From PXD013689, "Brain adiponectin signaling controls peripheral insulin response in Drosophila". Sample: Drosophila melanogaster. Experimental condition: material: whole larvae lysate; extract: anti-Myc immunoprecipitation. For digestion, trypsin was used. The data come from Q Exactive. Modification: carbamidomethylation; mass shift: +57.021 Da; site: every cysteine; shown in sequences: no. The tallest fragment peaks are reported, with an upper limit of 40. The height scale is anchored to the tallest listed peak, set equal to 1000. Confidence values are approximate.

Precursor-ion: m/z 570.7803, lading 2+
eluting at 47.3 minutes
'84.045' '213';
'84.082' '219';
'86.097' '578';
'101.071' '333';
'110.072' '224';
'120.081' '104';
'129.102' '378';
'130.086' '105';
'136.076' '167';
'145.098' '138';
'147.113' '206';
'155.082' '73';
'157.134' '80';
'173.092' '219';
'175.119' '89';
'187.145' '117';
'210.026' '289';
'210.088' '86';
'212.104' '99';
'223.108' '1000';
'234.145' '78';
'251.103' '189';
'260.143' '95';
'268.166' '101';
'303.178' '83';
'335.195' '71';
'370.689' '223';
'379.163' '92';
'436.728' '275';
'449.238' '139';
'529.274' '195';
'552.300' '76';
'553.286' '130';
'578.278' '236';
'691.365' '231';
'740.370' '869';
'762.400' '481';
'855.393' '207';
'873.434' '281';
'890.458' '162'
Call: SYQALENTSK
Chance of being right: 0.99
Modifications: none
Elemental formula: C48H77N13O19
Monoisotopic mass: 1139.5459 Da
Precursor error: +0.2 ppm
Bond coverage: 8 of 9
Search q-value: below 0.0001
Protein match: Ribosome biogenesis protein NOP53 (CG1785, Q9W3C2)
Peaks accounted for: 223.108 a2; 86.097 imm(L/I); 762.400 y7; 129.102 y1-H2O; 101.071 imm(Q); 873.434 y8-NH3; 436.728 y8-H2O(2+); 578.278 y5; 691.365 y6; 84.082 imm(K-NH3); 84.045 imm(E-H2O); 147.113 y1; 251.103 b2; 136.076 imm(Y); 890.458 y8; 449.238 y4; 130.086 y1-NH3; 379.163 b3; 234.145 y2; 335.195 y3